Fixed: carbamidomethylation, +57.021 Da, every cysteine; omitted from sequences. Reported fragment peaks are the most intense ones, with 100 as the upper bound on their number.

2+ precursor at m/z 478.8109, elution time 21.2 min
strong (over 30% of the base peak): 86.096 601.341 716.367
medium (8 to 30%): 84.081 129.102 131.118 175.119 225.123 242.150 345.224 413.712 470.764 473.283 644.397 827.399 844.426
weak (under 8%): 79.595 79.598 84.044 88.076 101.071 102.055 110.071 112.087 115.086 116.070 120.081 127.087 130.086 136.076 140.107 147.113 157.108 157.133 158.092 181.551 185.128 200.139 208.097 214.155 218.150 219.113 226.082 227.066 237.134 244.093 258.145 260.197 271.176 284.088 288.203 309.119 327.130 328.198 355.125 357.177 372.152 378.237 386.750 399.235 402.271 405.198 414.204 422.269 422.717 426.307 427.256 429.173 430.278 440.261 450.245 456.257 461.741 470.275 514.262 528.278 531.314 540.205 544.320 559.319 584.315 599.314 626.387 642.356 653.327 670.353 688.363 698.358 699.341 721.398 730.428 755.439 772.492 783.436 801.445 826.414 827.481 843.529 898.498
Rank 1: IAKLEK[Propionyl]AK (confidence 0.75)
What each peak is:
* 84.044 = Imm-E-H2O
* 84.081 = Imm-K-NH3
* 86.096 = Imm-L/I
* 102.055 = Imm-E
* 129.102 = y1-H2O
* 130.086 = y1-NH3
* 147.113 = y1
* 157.133 = a2
* 185.128 = b2
* 200.139 = y2-H2O
* 218.150 = y2
* 378.237 = y6-NH3(2+)
* 386.750 = y6(2+)
* 402.271 = y3
* 422.269 = y7(2+)
* 426.307 = b4
* 427.256 = LEK[Propionyl] internal
* 531.314 = y4
* 626.387 = y5-H2O
* 644.397 = y5
* 772.492 = y6
* 843.529 = y7

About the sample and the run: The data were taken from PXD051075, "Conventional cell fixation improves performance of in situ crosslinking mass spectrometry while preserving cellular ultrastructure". Species listed for the study: Escherichia coli and Homo sapiens. The study tests whether pre-fixing cells with 4% formaldehyde, optionally followed by Triton X-100 permeabilization, preserves cell structure and improves in situ protein labeling and crosslinking for crosslinking mass spectrometry. These runs are monovalent NHS-ester labeling experiments in A549 lung carcinoma cells, comparing live cells with formaldehyde-fixed and fixed plus permeabilized cells, to measure the percent of the proteome labeled. Conditions of this sample: strain: A549; material: cells; treatment: 4% formaldehyde fixation; dose: 1 mM labeling reagent; time: 30 min labeling; medium: Ham's F-12K with 10% FBS. The proteins were cleaved with trypsin. Precursors were fragmented using HCD; instrument: Orbitrap Eclipse.